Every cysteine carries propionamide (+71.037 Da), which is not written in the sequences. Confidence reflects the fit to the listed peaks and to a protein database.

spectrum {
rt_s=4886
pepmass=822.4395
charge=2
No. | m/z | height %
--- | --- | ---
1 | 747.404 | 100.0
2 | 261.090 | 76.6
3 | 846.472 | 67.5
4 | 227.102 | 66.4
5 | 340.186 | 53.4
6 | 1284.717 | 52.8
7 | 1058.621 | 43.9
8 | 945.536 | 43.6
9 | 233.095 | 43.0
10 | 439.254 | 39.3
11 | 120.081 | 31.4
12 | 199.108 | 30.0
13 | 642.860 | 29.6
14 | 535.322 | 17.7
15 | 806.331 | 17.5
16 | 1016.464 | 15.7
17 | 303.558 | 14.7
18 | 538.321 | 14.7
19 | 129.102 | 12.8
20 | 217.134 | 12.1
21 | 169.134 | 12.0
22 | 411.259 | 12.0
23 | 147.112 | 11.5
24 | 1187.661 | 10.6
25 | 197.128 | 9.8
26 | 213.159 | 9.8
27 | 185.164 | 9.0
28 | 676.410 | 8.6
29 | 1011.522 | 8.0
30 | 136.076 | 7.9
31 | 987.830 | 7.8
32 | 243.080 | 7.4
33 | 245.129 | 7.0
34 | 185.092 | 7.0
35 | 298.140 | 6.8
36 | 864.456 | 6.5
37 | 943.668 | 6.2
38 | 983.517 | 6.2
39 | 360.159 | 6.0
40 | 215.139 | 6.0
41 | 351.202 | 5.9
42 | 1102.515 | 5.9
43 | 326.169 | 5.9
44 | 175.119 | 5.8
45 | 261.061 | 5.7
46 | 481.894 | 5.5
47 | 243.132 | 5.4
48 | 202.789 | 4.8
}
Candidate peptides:
* EMVPELVVPDLAGFK | almost certain
PTMs: none; Elemental formula: C76H122N16O22S; Monoisotopic mass: 1642.8640 Da; Precursor error: +0.3 ppm; Explained intensity: 83%; Cleavages seen: 10 of 14; Source protein: MRPL41 protein (MRPL41, A5PJ71); Protein's organism: Bos taurus; Measured neutral mass: 1642.864 Da
Peak identities: 120.081 is imm F, 129.102 is y1-H2O, 147.112 is y1, 169.134 is internal VP-CO, 185.164 is internal LV-CO, 197.128 is internal VP, 199.108 is internal PE-CO, 213.159 is internal LV, 215.139 is internal EL-CO, 227.102 is internal PE, 233.095 is a2, 243.080 is b2-H2O, 243.132 is internal EL, 261.090 is b2, 326.169 is internal VPE, 340.186 is internal PEL, 351.202 is y3, 360.159 is b3, 439.254 is internal VPEL, 535.322 is y5, 538.321 is internal PELVV, 642.860 is y12++, 747.404 is y7, 846.472 is y8, 945.536 is y9, 1058.621 is y10, 1187.661 is y11, 1284.717 is y12

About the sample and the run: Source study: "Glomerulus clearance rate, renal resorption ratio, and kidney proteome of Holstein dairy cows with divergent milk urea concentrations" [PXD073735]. The material is from Bos taurus. Sample conditions: strain: German Holstein; material: kidney cortex and medulla; medium: total mixed ration, 15% crude protein. The proteins underwent trypsin digestion. MS used: Q Exactive HF.